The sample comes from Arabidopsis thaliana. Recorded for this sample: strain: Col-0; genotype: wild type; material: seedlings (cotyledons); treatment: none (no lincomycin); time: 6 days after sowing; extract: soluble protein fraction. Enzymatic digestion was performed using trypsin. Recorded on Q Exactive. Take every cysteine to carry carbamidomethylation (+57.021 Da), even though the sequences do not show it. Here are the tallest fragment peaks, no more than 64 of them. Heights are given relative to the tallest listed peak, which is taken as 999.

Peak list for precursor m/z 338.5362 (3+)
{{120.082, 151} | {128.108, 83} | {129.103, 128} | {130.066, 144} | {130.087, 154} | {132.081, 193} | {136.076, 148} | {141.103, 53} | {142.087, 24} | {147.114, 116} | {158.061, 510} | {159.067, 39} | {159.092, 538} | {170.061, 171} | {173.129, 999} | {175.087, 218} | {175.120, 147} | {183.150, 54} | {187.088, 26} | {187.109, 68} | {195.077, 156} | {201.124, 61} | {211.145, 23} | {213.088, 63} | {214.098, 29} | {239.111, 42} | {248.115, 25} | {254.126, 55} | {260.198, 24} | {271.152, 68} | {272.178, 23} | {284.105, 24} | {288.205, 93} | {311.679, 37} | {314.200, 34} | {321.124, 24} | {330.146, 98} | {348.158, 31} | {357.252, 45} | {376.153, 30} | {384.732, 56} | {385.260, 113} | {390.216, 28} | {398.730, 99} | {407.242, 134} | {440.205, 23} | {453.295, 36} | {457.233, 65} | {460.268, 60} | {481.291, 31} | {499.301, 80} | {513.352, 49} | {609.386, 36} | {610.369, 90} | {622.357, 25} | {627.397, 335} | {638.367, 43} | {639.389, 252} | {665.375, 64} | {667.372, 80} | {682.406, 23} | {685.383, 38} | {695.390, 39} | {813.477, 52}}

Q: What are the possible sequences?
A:
* SLWNRPLK: high

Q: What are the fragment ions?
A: [(129.103, "y1-H2O"), (130.087, "y1-NH3"), (147.114, "y1"), (159.092, "imm. W"), (173.129, "a2"), (183.150, "PL-CO internal"), (201.124, "b2"), (211.145, "PL internal"), (260.198, "y2"), (271.152, "NR internal"), (314.200, "y5++"), (357.252, "y3"), (398.730, "y6-NH3++"), (407.242, "y6++"), (457.233, "WNR internal"), (481.291, "NRPL internal"), (513.352, "y4"), (610.369, "y5-NH3"), (627.397, "y5"), (813.477, "y6")]

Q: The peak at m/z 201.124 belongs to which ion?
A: m/z 201.124 is assigned as b2, that is, the first 2 residues (SL), charge 1+.

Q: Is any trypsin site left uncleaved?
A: It has none.

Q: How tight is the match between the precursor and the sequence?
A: The m/z should be 338.5345 in theory, so the error is +4.9 ppm.